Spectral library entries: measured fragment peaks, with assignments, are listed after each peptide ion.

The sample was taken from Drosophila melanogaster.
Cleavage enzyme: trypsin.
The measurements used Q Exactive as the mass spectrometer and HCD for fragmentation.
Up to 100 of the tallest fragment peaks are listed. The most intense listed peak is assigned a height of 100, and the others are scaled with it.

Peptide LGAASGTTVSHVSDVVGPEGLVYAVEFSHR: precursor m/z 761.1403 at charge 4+
101.071 / 6% int. GA-CO;
110.072 / 11% Imm-H;
115.087 / 7% int. AA-CO;
120.081 / 10% Imm-F;
127.087 / 8% int. GP-CO;
129.066 / 6% int. GA;
129.102 / 6%;
136.076 / 30% Imm-Y;
143.081 / 5% int. AA;
143.118 / 14% a2;
155.081 / 20% int. GP;
159.092 / 5%;
171.113 / 75% b2;
172.118 / 5% b2 isotope;
175.119 / 16% y1;
187.071 / 10% int. EG;
187.107 / 4% int. VS;
197.128 / 16%;
199.107 / 6% int. PE-CO;
200.103 / 9% int. GAA;
201.124 / 5% int. TV;
207.113 / 4% int. YA-CO;
227.102 / 15% int. PE;
235.107 / 7% int. YA;
235.144 / 4%;
242.150 / 49% b3;
256.130 / 5%;
268.165 / 5%;
269.124 / 4%;
284.124 / 46% int. GPE;
284.160 / 5%;
285.192 / 14% a4;
287.134 / 4% int. GAAS;
301.151 / 4%;
302.135 / 4% int. VSD;
311.172 / 4%;
312.178 / 8% y2;
313.186 / 9% b4;
334.177 / 4% int. VYA;
341.145 / 19% int. GPEG;
355.197 / 5%;
369.213 / 7%;
383.192 / 5% int. VGPE;
387.698 / 5% y6++;
397.209 / 9% int. PEGL;
399.210 / 14% y3;
426.235 / 12%;
440.214 / 4%;
454.229 / 8%;
496.279 / 4% int. PEGLV;
504.748 / 12% y8++;
525.306 / 7%;
526.222 / 4%;
546.277 / 27% y4;
553.297 / 8%;
554.285 / 7% y9++;
625.291 / 5%;
639.331 / 4% y11++;
642.316 / 8% b14++;
675.320 / 37% y5;
683.345 / 4%;
691.848 / 5% b15++;
724.363 / 5%;
752.382 / 10% y13++;
769.388 / 4%;
769.894 / 5% b17++;
770.392 / 5% b17++ isotope;
774.389 / 39% y6;
780.894 / 10% y14++;
781.394 / 12% y14++ isotope;
830.435 / 4% y15++;
845.426 / 53%;
884.410 / 5%;
911.447 / 7% b20++;
971.444 / 7%;
981.490 / 4%;
983.483 / 5%;
991.480 / 4%;
1008.489 / 100% y8;
1042.497 / 5%;
1070.512 / 9%;
1082.544 / 7%;
1107.558 / 46% y9;
1141.554 / 6%;
1169.580 / 13%;
1170.566 / 11%;
1212.592 / 4%;
1220.639 / 7% y10;
1226.601 / 8%;
1240.605 / 6%;
1269.605 / 6%;
1277.663 / 13% y11;
1279.655 / 4%;
1311.657 / 4%;
1368.680 / 7%;
1382.678 / 5% b15;
1407.712 / 4%;
1481.760 / 5% b16;
1503.751 / 6% y13;
1560.777 / 10% y14
Confidence: 99%

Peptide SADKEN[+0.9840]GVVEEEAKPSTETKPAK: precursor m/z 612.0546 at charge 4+
102.055 / 27% Imm-E;
110.071 / 4%;
115.087 / 3%;
129.102 / 100% y1-H2O;
130.086 / 4% y1-NH3;
131.081 / 24% a2;
147.113 / 10% y1;
159.076 / 13% b2;
169.097 / 4% int. PA;
187.108 / 3%;
195.076 / 3%;
200.139 / 20% y2-H2O;
201.087 / 4% int. EA;
201.123 / 14% y2-NH3;
213.087 / 4% int. TE-H2O;
218.150 / 5% y2;
226.118 / 7%;
229.118 / 13% int. VE;
230.150 / 4% int. TK;
231.097 / 7% int. TE;
241.081 / 15% int. EE-H2O;
244.129 / 9% int. DK;
259.091 / 12% int. EE;
272.124 / 3% int. N[+0.9840]GV;
272.676 / 3% y5++;
274.103 / 4% b3;
297.191 / 5% y3-H2O;
312.119 / 3% int. EEA-H2O;
315.202 / 47% y3;
329.183 / 3% int. EAK;
330.128 / 4% int. EEA;
355.068 / 5%;
355.159 / 5% int. DKE-H2O;
358.161 / 3% int. VEE;
370.125 / 11% int. EEE-H2O;
373.172 / 4% int. DKE;
383.156 / 5%;
387.684 / 9%;
388.135 / 7% int. EEE;
401.167 / 5% int. EN[+0.9840]GV;
402.200 / 6% b4;
415.182 / 6% int. PSTE;
430.194 / 2% int. KEN[+0.9840]G;
441.162 / 4%;
443.295 / 6% y4;
459.169 / 5% int. EEEA;
466.577 / 4%;
470.760 / 3% y9-H2O++;
479.765 / 13% y9++;
487.203 / 2% int. VEEE;
488.200 / 2% int. DKEN[+0.9840];
498.216 / 5%;
503.923 / 4%;
509.593 / 7%;
509.930 / 8%;
513.231 / 5% b5-H2O;
516.230 / 7% int. PSTET;
529.263 / 11%;
531.241 / 12% b5;
543.812 / 9% y10++;
544.348 / 10% y5;
545.223 / 4%;
579.331 / 6% y11++;
598.283 / 3%;
616.295 / 4%;
626.274 / 4%;
628.329 / 3%;
630.306 / 3%;
634.845 / 11% y12-H2O++;
643.851 / 8% y12++;
644.333 / 21%;
645.322 / 7%;
646.259 / 5%;
685.278 / 3% b7-H2O;
687.326 / 3%;
690.358 / 3%;
699.367 / 11% y13-H2O++;
703.289 / 33% b7;
708.372 / 26% y13++;
743.354 / 5% b21+++;
754.885 / 5%;
757.370 / 2%;
763.887 / 15% y14-H2O++;
772.893 / 38% y14++;
774.377 / 7%;
784.345 / 11% b8-H2O;
802.357 / 50% b8;
813.414 / 4%;
822.426 / 14% y15++;
861.470 / 5% y8;
872.409 / 3%;
901.427 / 10% b9;
940.510 / 7% y9-H2O;
958.519 / 77% y9;
1001.448 / 2%;
1086.617 / 5% y10;
1087.605 / 3%;
1101.526 / 3%;
1157.643 / 3% y11;
1230.587 / 4%
Confidence: 98%

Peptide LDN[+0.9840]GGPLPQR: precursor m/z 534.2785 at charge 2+
101.071 / 11% Imm-Q;
102.055 / 14%;
104.053 / 5%;
110.072 / 64%;
112.087 / 5% Imm-R-NH3;
113.071 / 4%;
115.087 / 8%;
116.071 / 4%;
120.081 / 56%;
127.087 / 6%;
128.107 / 4%;
129.102 / 23%;
130.086 / 13%;
136.076 / 19%;
143.081 / 6%;
143.118 / 6%;
145.061 / 11%;
147.113 / 22%;
155.081 / 11%;
156.077 / 4%;
157.061 / 4%;
157.133 / 6%;
169.097 / 7%;
171.076 / 7%;
171.113 / 10%;
173.055 / 6%;
173.092 / 5%;
173.128 / 64%;
175.119 / 38% y1;
181.061 / 6%;
183.113 / 22%;
183.149 / 9%;
185.056 / 7%;
197.103 / 4%;
199.071 / 10%;
201.098 / 4%;
201.123 / 44% a2;
211.144 / 7%;
216.098 / 20%;
223.108 / 12%;
225.097 / 5%;
226.082 / 11%;
226.117 / 8%;
229.118 / 30% b2;
239.095 / 5%;
244.093 / 16%;
248.114 / 4%;
249.098 / 7%;
258.145 / 7%;
266.161 / 13%;
268.165 / 4% int. GPL;
279.134 / 29%;
282.119 / 12%;
284.171 / 29%;
287.135 / 7%;
290.145 / 6%;
303.176 / 6% y2;
305.687 / 14% y5++;
313.114 / 5%;
327.093 / 4%;
336.694 / 6%;
376.203 / 5%;
377.193 / 4%;
379.207 / 5%;
381.187 / 10%;
383.202 / 20% y3-NH3;
394.219 / 15%;
395.087 / 10%;
395.201 / 19%;
400.230 / 100% y3;
412.230 / 16%;
419.202 / 4%;
429.189 / 5%;
440.720 / 4%;
447.197 / 11%;
464.224 / 4%;
480.824 / 4%;
480.889 / 4%;
492.220 / 5%;
497.703 / 6%;
509.242 / 5%;
511.703 / 5%;
513.315 / 8% y4;
525.314 / 27%;
525.769 / 6% precursor-NH3++;
555.237 / 4% b6;
585.225 / 7%;
610.367 / 42% y5;
638.270 / 5%;
667.388 / 33% y6;
672.382 / 13%;
724.411 / 56% y7;
778.420 / 5%;
796.446 / 7%;
822.408 / 6% y8-NH3;
823.380 / 8%;
839.437 / 73% y8;
936.444 / 6%;
954.463 / 49% y9;
956.457 / 6%
Confidence: 99%